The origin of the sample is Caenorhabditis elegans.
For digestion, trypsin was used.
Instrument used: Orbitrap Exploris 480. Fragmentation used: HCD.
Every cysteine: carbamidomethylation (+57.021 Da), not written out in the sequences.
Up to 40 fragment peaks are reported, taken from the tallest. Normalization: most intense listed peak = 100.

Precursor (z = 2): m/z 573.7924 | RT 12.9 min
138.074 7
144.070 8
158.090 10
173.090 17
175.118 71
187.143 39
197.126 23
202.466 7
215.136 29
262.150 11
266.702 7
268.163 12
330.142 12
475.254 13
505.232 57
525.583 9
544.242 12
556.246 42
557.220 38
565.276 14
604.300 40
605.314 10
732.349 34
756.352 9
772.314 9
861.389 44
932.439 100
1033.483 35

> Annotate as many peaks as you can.
175.118 is y1 | 262.150 is y2 | 475.254 is y4 | 604.300 is y5 | 732.349 is y6 | 861.389 is y7 | 932.439 is y8 | 1033.483 is y9 | 215.136 is b2 | 158.090 is y1-NH3 | 197.126 is b2-H2O | 268.163 is b3-H2O | 187.143 is a2 | 565.276 is parent-NH3(2+) | 173.090 is internal-TA

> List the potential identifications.
ITAEQENVSR, almost certain, 99%

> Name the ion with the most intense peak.
For m/z 932.439, the assignment is y8: the last 8 residues (AEQENVSR), charge 1+.

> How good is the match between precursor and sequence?
By calculation the m/z is 573.7911, which means an error of +2.2 ppm.